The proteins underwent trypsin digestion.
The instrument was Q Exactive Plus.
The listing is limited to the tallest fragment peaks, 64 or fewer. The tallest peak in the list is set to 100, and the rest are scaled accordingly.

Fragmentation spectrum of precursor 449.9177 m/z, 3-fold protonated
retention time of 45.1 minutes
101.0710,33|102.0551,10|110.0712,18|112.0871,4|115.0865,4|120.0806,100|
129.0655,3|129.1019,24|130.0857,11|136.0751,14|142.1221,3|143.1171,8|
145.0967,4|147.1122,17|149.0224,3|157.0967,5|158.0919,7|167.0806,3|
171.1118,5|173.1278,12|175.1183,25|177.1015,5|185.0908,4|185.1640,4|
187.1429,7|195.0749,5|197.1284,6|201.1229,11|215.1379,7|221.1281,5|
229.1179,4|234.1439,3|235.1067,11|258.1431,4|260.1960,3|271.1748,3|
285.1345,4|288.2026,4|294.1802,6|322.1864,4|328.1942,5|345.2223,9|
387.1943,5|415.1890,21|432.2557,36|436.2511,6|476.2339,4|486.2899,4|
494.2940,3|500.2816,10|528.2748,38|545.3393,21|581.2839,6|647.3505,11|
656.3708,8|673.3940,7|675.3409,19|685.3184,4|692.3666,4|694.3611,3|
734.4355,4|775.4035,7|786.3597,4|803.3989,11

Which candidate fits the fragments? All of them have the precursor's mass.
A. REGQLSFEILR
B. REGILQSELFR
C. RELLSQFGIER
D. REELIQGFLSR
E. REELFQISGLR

The peptide is REELFQISGLR (E). Looking at matched b and y ions, we get 2 for A, 2 for B, 1 for C, 3 for D and 10 for E.

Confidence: almost certain
Marked peaks: {"Imm-Q": 101.07, "Imm-E": 102.06, "Imm-R-NH3": 112.09, "Imm-F": 120.08, "internal GL-CO": 143.12, "y1-NH3": 158.09, "internal GL": 171.11, "internal IS-CO": 173.13, "y1": 175.12, "internal IS": 201.12, "internal ISG": 258.14, "y2-NH3": 271.17, "y2": 288.20, "y3-NH3": 328.19, "y3": 345.22, "a3": 387.19, "b3": 415.19, "y4": 432.26, "a4": 500.28, "b4": 528.27, "y5": 545.34, "a5": 647.35, "y6-NH3": 656.37, "y6": 673.39, "b5": 675.34, "a6": 775.40, "b6": 803.40}